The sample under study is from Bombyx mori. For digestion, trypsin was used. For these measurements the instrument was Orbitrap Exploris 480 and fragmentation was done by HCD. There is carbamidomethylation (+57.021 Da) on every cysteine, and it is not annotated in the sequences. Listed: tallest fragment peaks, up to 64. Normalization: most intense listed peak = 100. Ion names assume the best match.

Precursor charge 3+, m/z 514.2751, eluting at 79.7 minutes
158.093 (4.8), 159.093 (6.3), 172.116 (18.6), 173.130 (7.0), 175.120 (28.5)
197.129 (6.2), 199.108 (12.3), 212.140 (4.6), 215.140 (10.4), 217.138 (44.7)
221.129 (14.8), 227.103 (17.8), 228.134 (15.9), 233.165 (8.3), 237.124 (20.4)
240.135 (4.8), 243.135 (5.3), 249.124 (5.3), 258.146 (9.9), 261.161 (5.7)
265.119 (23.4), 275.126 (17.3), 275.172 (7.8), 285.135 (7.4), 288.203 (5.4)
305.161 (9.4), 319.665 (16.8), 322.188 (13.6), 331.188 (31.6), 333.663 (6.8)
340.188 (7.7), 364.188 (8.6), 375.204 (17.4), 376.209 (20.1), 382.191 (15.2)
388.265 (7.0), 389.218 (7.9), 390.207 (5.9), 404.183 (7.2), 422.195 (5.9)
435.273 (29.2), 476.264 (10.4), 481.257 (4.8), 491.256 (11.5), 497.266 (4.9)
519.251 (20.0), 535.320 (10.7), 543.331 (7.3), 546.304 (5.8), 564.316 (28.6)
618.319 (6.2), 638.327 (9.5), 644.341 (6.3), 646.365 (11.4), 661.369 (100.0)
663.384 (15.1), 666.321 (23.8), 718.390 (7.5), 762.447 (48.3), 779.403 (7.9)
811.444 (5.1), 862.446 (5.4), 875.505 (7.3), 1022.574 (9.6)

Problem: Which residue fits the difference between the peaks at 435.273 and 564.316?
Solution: The separation is 129.043, consistent with glutamate (E) at residue mass 129.043.

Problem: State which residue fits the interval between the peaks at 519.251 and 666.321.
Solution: The interval measures 147.070 and matches phenylalanine (F), residue mass 147.068.

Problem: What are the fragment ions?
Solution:
175.120	y1 +R
322.188	y2 +F
435.273	y3 +I
564.316	y4 +E
661.369	y5 +P
331.188	y5^2
875.505	y7 +LT
1022.574	y8 +F
382.191	b3 +MLH
519.251	b4 +H
666.321	b5 +F
333.663	b5^2
779.403	b6 +L
390.207	b6^2
158.093	y1-NH3
305.161	y2-NH3
546.304	y4-H2O
644.341	y5-NH3
862.446	b7-H2O
217.138	a2
491.256	a4
638.327	a5
197.129	internal LT-H2O
199.108	internal TP
215.140	internal LT
227.103	internal PE
233.165	internal FL-CO
243.135	internal EI
261.161	internal FL
275.126	internal HH
285.135	internal HF
340.188	internal PEI
422.195	internal HHF

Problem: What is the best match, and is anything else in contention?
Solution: MLHHFLTPEIFR (0.99)